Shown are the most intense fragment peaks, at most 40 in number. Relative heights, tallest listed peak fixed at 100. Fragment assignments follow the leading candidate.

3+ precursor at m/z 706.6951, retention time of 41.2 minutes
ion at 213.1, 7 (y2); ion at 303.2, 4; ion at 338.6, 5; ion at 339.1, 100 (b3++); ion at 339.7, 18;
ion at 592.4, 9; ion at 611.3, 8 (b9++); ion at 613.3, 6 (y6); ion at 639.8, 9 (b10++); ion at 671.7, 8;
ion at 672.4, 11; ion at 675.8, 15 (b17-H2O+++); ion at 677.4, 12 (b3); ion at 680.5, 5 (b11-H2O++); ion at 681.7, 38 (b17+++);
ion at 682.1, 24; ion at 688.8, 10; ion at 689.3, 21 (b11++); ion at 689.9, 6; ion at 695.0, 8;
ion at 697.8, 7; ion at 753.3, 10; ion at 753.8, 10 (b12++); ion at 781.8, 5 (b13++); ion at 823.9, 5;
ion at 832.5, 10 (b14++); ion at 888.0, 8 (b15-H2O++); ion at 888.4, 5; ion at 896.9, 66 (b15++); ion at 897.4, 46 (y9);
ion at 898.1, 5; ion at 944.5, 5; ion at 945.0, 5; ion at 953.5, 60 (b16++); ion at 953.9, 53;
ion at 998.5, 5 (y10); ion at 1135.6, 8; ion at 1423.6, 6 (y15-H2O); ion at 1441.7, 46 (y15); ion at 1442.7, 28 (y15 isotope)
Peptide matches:
#1 (tmtpro)-RTDPSTSATGVQGTEIHG | 0.99
Modifications: a TMTpro tag on the N-terminus
Calculated mass: 2117.0674 Da
Precursor mass error: -1.8 ppm
Intensity explained: 71%
Organism: Streptomyces formicae
Observed mass: 2117.063 Da
Residues the ladder does not order: R1-D3, P4-A8

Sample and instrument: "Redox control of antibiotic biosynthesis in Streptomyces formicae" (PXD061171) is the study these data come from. The sample under study is from Streptomyces formicae. Sample details: material: whole-cell biomass; medium: SFM agar; time: 5 days growth. Proteolysis was carried out with trypsin. These are CID spectra acquired on Orbitrap Eclipse. Fragment tolerance: 0.5 m/z.